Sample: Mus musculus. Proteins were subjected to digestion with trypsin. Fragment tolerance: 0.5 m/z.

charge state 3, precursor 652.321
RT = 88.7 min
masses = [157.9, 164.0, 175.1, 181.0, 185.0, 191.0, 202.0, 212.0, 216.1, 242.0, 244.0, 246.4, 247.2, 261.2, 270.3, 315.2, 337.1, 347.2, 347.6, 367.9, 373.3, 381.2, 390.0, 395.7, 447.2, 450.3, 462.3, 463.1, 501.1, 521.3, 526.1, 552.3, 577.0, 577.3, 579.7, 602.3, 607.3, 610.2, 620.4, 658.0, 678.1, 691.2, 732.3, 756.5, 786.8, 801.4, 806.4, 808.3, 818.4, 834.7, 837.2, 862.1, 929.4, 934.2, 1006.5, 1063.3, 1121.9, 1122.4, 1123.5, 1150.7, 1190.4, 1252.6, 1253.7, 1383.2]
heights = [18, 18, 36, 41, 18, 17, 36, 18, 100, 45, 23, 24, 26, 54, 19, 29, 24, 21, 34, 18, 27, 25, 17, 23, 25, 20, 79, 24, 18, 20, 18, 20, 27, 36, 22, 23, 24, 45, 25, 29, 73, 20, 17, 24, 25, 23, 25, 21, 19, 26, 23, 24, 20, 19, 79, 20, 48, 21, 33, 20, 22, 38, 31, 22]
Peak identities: y1 +R at 175.1, y3 +TA at 347.2, y5 +DD at 577.3, y7 +QT at 806.4, y9 +SL at 1006.5, y11 +MN[Deamidated] at 1252.6, y12++ +K at 691.2, b2 +SQ at 216.1, b3 +V at 315.2, y10-H2O++ at 552.3, y4 or b4 at 462.3, y11 isotope at 1253.7
What it could be:
  SQVFLKMN[Deamidated]SLQTDDTAR (prob. 0.95)
Theoretical neutral mass: 1953.9466 Da; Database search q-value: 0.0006; Observed mass: 1953.941 Da